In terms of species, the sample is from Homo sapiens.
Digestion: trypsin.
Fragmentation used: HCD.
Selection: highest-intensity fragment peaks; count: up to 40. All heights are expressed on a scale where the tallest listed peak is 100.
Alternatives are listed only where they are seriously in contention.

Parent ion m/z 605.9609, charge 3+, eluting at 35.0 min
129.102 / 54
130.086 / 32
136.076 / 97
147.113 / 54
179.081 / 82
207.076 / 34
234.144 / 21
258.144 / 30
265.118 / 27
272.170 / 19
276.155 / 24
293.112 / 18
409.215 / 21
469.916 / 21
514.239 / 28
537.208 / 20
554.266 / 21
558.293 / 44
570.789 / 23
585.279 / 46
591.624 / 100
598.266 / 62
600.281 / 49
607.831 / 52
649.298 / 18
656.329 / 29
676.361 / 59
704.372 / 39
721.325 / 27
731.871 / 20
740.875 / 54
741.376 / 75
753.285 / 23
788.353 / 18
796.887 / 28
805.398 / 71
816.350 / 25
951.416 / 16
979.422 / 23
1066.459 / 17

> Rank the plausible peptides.
(carb)-YEEHVREQQAQVEK, 99%

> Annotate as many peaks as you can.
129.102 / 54 y1-H2O
130.086 / 32 y1-NH3
136.076 / 97 immonium Y
147.113 / 54 y1
179.081 / 82 a1
207.076 / 34 b1
234.144 / 21 ?
258.144 / 30 y2-H2O
265.118 / 27 ?
272.170 / 19 ?
276.155 / 24 y2
293.112 / 18 ?
409.215 / 21 ?
469.916 / 21 ?
514.239 / 28 ?
537.208 / 20 ?
554.266 / 21 ?
558.293 / 44 y9²⁺
570.789 / 23 ?
585.279 / 46 ?
591.624 / 100 ?
598.266 / 62 ?
600.281 / 49 precursor-NH3³⁺
607.831 / 52 y10²⁺
649.298 / 18 ?
656.329 / 29 ?
676.361 / 59 y11²⁺
704.372 / 39 ?
721.325 / 27 b11²⁺
731.871 / 20 y12-H2O²⁺
740.875 / 54 y12²⁺
741.376 / 75 y12²⁺+i
753.285 / 23 ?
788.353 / 18 ?
796.887 / 28 y13-NH3²⁺
805.398 / 71 y13²⁺
816.350 / 25 ?
951.416 / 16 ?
979.422 / 23 ?
1066.459 / 17 ?